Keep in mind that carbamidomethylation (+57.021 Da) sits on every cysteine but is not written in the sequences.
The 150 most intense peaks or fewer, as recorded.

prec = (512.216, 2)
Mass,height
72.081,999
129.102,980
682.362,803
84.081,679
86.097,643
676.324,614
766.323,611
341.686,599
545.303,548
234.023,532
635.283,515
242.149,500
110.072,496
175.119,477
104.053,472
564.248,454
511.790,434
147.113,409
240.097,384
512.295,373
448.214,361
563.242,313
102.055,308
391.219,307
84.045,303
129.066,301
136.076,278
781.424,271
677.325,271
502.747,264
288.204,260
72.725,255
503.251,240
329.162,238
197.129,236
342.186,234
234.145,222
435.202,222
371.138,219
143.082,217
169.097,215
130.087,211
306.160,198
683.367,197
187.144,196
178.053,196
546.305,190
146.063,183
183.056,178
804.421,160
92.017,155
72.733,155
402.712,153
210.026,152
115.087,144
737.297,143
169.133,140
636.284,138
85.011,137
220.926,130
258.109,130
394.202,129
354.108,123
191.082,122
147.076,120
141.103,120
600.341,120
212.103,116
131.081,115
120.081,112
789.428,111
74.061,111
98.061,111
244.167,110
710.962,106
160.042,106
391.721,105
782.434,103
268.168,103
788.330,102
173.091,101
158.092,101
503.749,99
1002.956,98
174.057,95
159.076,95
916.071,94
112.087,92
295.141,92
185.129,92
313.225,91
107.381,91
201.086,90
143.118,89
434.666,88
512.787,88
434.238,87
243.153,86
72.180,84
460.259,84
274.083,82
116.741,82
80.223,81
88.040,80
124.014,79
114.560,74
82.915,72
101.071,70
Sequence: EQMAEEMR
Assignment confidence: secure, 99%
Other contenders: none found
Backbone bonds with an ion: 6 of 7; From protein: Splicing factor 3B subunit 3 (Sf3b3, Q9W0M7); Organism: Drosophila melanogaster; Measured neutral mass: 1022.417 Da; Order not shown by the fragments: E1-Q2
Assignments: y1 at 175.119, y2 at 306.160, y3 at 435.202, y4 at 564.248, y5 at 635.283, y6 at 766.323, b2 at 258.109, y1-NH3 at 158.092, b2-H2O at 240.097, b3-H2O at 371.138, a1 at 102.055, immonium E-H2O at 84.045, immonium Q at 101.071, immonium M at 104.053, immonium R-NH3 at 112.087, y5 iso1 at 636.284

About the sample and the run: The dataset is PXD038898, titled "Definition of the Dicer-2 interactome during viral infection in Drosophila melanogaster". Species sampled: Drosophila melanogaster. The study maps in vivo protein partners of Dicer-2 in adult fruit flies by anti-GFP immunoprecipitation and mass spectrometry. Dicer-2 null flies complemented with wild-type, helicase-mutant or RNase III-mutant GFP::Dicer-2 were compared with control lines (wild-type and GFP-expressing) after mock (TRIS) or Drosophila C virus injection, in triplicate. Whole flies lysed, anti-GFP immunoprecipitation (uMACS), methanol/ammonium acetate precipitation, reduction-alkylation, trypsin digestion; nanoLC C18 reversed-phase, Q Exactive Plus, positive mode DDA, HCD; spectral counting. Sample conditions: material: whole adult flies; extract: anti-GFP immunoprecipitate. Proteins were subjected to digestion with trypsin.